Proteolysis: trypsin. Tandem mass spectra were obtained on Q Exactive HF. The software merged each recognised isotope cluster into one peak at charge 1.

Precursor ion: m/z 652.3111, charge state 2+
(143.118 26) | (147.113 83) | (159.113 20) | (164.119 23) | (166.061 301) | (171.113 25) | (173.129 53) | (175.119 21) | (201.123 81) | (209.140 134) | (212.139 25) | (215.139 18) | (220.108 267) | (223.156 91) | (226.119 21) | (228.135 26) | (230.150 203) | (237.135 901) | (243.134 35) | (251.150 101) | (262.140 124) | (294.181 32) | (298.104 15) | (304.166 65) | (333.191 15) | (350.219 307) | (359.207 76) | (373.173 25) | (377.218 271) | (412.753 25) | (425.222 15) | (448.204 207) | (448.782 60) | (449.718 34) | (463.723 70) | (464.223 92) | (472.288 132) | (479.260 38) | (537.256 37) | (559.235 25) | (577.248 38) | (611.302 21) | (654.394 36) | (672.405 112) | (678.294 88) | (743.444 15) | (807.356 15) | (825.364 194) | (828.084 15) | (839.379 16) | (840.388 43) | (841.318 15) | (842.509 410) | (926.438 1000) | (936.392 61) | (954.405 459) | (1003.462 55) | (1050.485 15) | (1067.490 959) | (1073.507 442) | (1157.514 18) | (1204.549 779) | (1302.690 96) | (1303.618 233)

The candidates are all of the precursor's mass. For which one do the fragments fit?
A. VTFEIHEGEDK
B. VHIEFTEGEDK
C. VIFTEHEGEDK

Best fit: B
How many b and y ions match? 7 for A, 13 for B and 6 for C.

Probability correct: 0.99
Identified fragments: y1 +K at 147.11, y2 +D at 262.14, y4 +GE at 448.20, y5 +E at 577.25, y6 +T at 678.29, y7 +F at 825.36, y8 +E at 954.41, y9 +I at 1067.49, y10 +H at 1204.55, b2 +VH at 237.14, b3 +I at 350.22, b4 +E at 479.26, b10 at 1157.51, y3-H2O at 373.17, y5-H2O at 559.24, y7-H2O at 807.36, y8-H2O at 936.39, a2 at 209.14, precursor at 1303.62, int. IE-CO at 215.14, int. HI-CO at 223.16, int. IE at 243.13, int. HI at 251.15